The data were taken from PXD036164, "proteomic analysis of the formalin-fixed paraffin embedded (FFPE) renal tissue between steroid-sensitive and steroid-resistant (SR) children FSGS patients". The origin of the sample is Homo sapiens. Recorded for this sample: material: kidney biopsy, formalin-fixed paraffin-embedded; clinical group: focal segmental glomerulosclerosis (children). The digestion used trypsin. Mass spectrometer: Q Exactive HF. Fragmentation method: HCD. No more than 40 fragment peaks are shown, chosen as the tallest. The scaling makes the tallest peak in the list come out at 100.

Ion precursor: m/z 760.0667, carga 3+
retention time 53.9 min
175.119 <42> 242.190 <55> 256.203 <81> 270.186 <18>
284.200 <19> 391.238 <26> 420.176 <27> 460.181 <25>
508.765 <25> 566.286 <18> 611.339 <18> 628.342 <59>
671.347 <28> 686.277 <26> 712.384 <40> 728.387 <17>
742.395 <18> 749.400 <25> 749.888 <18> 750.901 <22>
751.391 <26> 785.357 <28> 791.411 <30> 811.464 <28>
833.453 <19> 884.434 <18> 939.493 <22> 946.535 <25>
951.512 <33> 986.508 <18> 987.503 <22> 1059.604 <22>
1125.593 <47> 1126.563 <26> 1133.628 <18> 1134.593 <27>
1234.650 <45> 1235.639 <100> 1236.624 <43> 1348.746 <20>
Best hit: [Carbamidomethyl]-LVPNM[Oxidation]TPEVVGEQVTSYLTK, probability 20%; else [Carbamidomethyl]-LVP[Oxidation]NMTPEVVGEQVTSYLTK, probability 10%; else [Carbamidomethyl]-LVPNMTP[Oxidation]EVVGEQVTSYLTK, probability 10%
Identified fragments, assuming the first:
  242.190 a2
  270.186 b2
  611.339 y5
  712.384 y6
  811.464 y7
  1125.593 y10